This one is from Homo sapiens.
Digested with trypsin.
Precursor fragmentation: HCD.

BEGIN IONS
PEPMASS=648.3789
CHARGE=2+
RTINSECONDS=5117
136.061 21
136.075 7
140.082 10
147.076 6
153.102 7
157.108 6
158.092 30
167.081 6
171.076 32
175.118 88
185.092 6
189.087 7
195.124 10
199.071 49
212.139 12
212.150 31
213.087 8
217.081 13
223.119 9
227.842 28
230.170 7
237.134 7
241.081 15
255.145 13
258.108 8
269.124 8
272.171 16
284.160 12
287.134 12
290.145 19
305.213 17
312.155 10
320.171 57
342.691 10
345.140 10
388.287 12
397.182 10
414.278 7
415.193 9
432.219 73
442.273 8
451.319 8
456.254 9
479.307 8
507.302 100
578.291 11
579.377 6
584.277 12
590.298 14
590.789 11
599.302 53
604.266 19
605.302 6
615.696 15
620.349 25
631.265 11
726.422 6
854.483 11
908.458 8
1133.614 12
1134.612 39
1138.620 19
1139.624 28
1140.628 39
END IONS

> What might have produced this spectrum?
[+304.2071]-HQNVQLPR
How sure: 0.99

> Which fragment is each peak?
{"175.118": "y1", "158.092": "y1-NH3", "305.213": "tag ion", "272.171": "y2", "255.145": "y2-NH3", "854.483": "y7", "456.254": "b5^2", "442.273": "b1", "414.278": "a1", "157.108": "y1-H2O", "726.422": "y6"}